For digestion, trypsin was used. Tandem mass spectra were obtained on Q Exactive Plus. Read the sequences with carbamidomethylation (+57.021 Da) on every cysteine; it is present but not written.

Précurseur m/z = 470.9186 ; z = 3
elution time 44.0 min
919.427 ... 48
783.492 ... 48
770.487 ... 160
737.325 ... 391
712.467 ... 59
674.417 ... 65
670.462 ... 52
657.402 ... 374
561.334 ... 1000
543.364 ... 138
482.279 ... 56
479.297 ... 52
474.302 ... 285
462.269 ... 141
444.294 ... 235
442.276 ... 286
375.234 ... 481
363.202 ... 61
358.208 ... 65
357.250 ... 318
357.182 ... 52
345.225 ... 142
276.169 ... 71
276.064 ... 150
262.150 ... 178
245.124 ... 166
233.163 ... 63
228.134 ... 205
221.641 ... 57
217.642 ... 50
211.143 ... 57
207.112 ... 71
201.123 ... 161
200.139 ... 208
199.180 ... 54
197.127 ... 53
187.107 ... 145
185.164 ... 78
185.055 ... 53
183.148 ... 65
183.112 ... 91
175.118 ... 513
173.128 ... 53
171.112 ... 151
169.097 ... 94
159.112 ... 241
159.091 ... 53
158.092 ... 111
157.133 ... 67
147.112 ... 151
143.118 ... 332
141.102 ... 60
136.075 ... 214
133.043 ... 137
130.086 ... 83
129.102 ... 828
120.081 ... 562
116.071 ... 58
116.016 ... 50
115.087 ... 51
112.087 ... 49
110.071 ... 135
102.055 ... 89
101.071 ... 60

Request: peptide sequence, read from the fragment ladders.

The precursor m/z of 470.9186 at charge 3+ translates to a neutral mass of 1409.734 Da.

y-ion ladder, read starting at the C-terminus, from H2O plus a proton (19.018):
y1 175.118: +156.100 = R
y2 262.150: +87.032 = S
y3 375.234: +113.084 = L/I
y4 474.302: +99.068 = V
y5 561.334: +87.032 = S
y6 674.417: +113.083 = L/I
How far from the last y ion to MH+? 736.32 = an unresolved gap

In the b series, reading runs from the N-terminus and begins at a proton (1.007):
b2 276.169: +275.162 = tentatively F + K, order unknown
b3 363.202: +87.033 = S
b4 462.269: +99.067 = V
b6 737.325: +275.056 = tentatively C(+57.02) + D, order unknown

Reading, N- to C-terminus: {275.162}SV{275.056}LSVLSR (unresolved stretches are given as masses). L is written for L/I.

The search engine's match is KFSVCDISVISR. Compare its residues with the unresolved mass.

KF accounts for the 275.162 gap (calc. 275.163).
C(cam)D accounts for the 275.056 gap (calc. 275.058).
Its calculated mass is 1409.734 Da, and the precursor gives 1409.734.

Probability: 0.99
Ion assignments:
y5+	561.334
immonium F	120.081
y1+	175.118
y3+	375.234
b6+	737.325
y4+	474.302
SV-CO internal	159.112
y2+	262.150
y2-NH3+	245.124
IS internal	201.123
CD internal	276.064
SV internal	187.107
b4+	462.269
immonium C(cam)	133.043
y1-NH3+	158.092
SV-H2O internal	169.097
IS-H2O internal	183.112
b2+	276.169
y3-NH3+	358.208
y6+	674.417
b3+	363.202
IS-CO internal	173.128
immonium R-NH3	112.087
b8-H2O+	919.427
Probable second peptide in the scan: GIINVVAVR, 2+, precursor 470.80. Ions: b2+ 171.112, y3+ 345.225, y4+ 444.294, y6+ 657.402, y7+ 770.487